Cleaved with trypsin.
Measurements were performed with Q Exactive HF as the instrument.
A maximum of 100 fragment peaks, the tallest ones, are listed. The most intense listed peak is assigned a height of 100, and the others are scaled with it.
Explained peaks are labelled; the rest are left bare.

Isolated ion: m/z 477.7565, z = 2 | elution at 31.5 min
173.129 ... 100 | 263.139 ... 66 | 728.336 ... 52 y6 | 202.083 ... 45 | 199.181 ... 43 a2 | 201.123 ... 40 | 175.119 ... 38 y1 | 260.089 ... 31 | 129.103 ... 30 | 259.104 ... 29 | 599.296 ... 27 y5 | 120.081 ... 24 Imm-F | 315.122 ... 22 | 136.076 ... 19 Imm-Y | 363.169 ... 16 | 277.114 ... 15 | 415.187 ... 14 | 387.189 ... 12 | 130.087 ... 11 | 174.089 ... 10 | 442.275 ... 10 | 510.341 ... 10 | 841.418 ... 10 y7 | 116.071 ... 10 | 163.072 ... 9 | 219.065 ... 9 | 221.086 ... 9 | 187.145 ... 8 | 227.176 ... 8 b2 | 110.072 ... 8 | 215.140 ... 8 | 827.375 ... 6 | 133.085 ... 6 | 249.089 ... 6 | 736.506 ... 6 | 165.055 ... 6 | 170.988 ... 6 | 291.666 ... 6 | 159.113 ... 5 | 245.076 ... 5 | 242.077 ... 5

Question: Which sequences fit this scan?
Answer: ILEGFGYR (confidence 95%)

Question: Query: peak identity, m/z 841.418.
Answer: Ion: y7. m/z: 841.418. Corresponds to the last 7 residues (LEGFGYR), charge 1+.

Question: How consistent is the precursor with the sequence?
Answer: Referenced to the computed m/z of 477.7558, the error is +1.4 ppm.

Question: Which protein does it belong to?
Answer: DNA polymerase (pol, P61875), residues 745 to 752.

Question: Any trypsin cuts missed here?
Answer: Zero missed sites.